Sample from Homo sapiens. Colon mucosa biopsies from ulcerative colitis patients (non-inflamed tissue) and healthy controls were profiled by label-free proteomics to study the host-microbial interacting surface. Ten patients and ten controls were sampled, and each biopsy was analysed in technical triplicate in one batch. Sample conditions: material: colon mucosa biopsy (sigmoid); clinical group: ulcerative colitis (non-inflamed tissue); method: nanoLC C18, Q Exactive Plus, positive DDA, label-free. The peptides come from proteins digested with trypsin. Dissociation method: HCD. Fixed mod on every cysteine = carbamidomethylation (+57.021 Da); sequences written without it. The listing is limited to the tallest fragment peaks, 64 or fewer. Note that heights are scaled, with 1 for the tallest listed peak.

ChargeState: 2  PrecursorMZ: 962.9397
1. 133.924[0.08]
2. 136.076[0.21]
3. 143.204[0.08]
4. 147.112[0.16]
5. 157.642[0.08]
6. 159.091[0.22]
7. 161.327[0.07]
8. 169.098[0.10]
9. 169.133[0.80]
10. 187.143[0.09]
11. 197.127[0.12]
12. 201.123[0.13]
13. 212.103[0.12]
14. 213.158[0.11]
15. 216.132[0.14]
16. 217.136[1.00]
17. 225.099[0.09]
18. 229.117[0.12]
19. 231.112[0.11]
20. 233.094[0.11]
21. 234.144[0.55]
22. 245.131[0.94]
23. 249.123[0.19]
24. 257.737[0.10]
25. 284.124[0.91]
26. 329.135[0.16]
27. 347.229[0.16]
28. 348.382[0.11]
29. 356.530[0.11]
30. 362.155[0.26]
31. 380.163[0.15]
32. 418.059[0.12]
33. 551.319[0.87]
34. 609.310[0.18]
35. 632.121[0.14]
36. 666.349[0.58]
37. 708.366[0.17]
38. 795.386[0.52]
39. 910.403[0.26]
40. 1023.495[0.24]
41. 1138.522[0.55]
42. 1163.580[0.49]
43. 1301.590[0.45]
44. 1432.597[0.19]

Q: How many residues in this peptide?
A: 16 residues in total.

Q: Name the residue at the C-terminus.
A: Lysine, written K.

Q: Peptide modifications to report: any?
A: Yes, the peptide has deamidation on N11.

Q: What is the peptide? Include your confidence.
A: LMFTMYDLDEN(deam)GFLSK
Estimated confidence: 99%

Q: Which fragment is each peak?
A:
- 217.136: a2
- 245.131: b2
- 551.319: y5
- 666.349: y6
- 234.144: y2
- 1138.522: y10
- 795.386: y7
- 1301.590: y11
- 1023.495: y9
- 136.076: Y immonium
- 249.123: internal FT
- 147.112: y1
- 347.229: y3
- 380.163: internal MFT
- 216.132: y2-18
- 201.123: internal LS
- 229.117: internal DL
- 231.112: internal FT-18
- 233.094: internal TM